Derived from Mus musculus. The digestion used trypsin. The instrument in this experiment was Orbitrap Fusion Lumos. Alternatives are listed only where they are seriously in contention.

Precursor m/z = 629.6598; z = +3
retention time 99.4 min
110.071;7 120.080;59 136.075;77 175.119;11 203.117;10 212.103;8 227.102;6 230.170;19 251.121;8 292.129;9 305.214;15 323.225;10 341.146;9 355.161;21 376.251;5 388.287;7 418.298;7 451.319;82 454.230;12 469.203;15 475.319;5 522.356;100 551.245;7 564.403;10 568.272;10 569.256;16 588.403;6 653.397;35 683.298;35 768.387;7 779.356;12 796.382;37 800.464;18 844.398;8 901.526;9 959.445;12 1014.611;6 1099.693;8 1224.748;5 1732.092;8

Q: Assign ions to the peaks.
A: 451.319 = y1 +K(tmtpro), 522.356 = y2 +A, 653.397 = y3 +M, 800.464 = y4 +F, 212.103 = b2 +NP, 341.146 = b3 +E, 469.203 = b4 +Q, 568.272 = b5 +V, 683.298 = b6 +D, 796.382 = b7 +L, 959.445 = b8 +Y, 551.245 = b5-NH3, 779.356 = b7-NH3, 768.387 = a7, 227.102 = int(PE), 292.129 = int(YQ), 355.161 = int(PEQ), 454.230 = int(PEQV), 569.256 = int(PEQVD), 120.080 = immonium F, 136.075 = immonium Y, 305.214 = intact tag

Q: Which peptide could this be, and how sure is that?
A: NPEQVDLYQFMAK(tmtpro) (0.99)

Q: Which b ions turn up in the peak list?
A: b2, b3, b4, b5, b6, b7 and b8.

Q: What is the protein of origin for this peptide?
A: Methionine--tRNA ligase, cytoplasmic (Mars1, Q68FL6), residues 544 to 556.

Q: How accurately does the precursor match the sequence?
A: The mass error is +0.4 ppm, as the calculated m/z is 629.6596.